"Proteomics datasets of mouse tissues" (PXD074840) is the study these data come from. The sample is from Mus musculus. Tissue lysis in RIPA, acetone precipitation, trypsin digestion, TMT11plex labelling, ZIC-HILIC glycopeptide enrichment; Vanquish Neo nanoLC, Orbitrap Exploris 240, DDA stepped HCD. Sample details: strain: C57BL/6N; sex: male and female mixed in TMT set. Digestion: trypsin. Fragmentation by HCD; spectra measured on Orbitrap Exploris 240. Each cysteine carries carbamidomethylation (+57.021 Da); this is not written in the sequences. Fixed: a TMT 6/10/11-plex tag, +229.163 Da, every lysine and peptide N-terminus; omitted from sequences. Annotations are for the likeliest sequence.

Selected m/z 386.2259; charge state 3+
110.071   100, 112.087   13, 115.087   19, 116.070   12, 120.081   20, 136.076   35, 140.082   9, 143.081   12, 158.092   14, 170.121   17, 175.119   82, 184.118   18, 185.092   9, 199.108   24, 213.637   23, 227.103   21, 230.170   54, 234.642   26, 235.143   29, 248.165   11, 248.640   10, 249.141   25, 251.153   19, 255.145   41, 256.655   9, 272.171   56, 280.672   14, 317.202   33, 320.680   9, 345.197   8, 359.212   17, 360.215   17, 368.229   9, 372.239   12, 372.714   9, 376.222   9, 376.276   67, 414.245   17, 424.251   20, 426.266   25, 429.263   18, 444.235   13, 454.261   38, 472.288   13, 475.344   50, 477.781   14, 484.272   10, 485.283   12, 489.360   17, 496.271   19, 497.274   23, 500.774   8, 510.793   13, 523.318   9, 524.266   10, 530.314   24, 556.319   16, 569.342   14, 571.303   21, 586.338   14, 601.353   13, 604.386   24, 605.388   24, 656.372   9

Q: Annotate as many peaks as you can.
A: 175.119 is y1; 230.170 is cleaved tag; 317.202 is a1; 571.303 is b3-NH3; 251.153 is b2++; 158.092 is y1-NH3; 569.342 is y5; 472.288 is y4; 112.087 is R-NH3 immonium; 484.272 is b2-NH3; 656.372 is y6; 368.229 is y3-NH3; 345.197 is b1

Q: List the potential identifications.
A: DRSPSPLR, probability 95%